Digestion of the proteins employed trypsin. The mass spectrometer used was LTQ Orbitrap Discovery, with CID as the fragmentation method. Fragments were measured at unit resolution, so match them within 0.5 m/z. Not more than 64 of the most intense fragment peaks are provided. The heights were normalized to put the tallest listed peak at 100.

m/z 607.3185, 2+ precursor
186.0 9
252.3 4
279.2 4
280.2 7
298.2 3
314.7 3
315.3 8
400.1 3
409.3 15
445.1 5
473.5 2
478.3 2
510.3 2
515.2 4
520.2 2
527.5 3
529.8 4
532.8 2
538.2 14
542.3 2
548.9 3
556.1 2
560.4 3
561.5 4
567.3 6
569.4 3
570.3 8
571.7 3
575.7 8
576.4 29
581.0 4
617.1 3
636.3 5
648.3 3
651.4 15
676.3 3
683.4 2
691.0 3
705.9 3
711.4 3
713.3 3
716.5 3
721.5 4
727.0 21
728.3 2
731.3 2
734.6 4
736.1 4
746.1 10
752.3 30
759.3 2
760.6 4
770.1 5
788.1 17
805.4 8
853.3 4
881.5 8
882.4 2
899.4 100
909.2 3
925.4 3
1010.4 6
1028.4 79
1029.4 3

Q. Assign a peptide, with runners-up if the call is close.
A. [Carbamidomethyl]-KEFTLEFSR (0.85); alternatively K[Carbamidomethyl]EFTLEFSR (0.05)

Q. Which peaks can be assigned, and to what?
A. y7 (899.4), y8 (1028.4), y6 (752.3), y3 (409.3), y5 (651.4), y4 (538.2), b1 (186.0), y7-18 (881.5), b2 (315.3), b6 (805.4), y8-18 (1010.4), b3-17 (445.1), b5 (676.3), y8 13C (1029.4), b2-17 (298.2)

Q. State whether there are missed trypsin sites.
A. Number missed: 1, directly after K1.

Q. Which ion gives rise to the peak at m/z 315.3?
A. m/z: 315.3 | Ion: b2 | Description: the first 2 residues (KE), charge 1+

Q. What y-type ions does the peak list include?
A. y3, y4, y5, y6, y7 and y8.

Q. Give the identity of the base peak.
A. The annotation at m/z 899.4 is y7, which stands for the last 7 residues (FTLEFSR), charge 1+.